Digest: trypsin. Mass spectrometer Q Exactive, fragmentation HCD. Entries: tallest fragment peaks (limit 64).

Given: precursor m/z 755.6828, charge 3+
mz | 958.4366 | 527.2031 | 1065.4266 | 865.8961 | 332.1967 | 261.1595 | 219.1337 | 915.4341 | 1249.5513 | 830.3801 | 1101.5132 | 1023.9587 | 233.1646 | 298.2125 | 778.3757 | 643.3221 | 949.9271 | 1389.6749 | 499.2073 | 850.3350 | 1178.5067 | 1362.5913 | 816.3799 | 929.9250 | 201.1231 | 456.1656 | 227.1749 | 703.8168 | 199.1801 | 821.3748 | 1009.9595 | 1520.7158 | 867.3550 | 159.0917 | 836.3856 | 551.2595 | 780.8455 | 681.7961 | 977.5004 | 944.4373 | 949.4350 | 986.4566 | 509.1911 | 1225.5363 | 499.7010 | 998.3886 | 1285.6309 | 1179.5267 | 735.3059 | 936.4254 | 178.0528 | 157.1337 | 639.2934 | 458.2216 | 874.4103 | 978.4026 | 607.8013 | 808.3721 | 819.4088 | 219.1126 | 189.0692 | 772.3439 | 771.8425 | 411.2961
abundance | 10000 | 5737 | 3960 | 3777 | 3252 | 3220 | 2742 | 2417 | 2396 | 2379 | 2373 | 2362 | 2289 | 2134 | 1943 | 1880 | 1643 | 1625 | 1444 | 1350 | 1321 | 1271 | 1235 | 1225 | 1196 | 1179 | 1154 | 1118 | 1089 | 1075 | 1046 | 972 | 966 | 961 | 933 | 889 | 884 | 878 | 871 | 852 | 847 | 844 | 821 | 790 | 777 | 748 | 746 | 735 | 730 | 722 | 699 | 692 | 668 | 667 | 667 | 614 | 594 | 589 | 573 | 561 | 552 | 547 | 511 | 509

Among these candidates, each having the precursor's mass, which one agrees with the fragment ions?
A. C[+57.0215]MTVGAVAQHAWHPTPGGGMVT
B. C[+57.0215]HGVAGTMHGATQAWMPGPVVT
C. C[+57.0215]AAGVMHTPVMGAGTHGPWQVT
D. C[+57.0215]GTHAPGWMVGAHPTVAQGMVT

Candidate D. Matches (b and y ions) = 5 for A, 2 for B, 2 for C and 14 for D.

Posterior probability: 99%
Fragment annotation:
159.0917  immonium W
189.0692  GM internal
201.1231  y2-H2O+
219.1337  y2+
456.1656  b4+
499.2073  a5+
499.7010  b9++
509.1911  b5-H2O+
527.2031  b5+
681.7961  b13++
771.8425  b15-H2O++
772.3439  b15-H2O++ isotope
780.8455  b15++
821.3748  b16-H2O++
830.3801  b16++
865.8961  b17++
867.3550  b8+
929.9250  b18++
949.4350  b19-H2O++
949.9271  b19-NH3++
958.4366  b19++
998.3886  b9+
1023.9587  b20++
1362.5913  b13+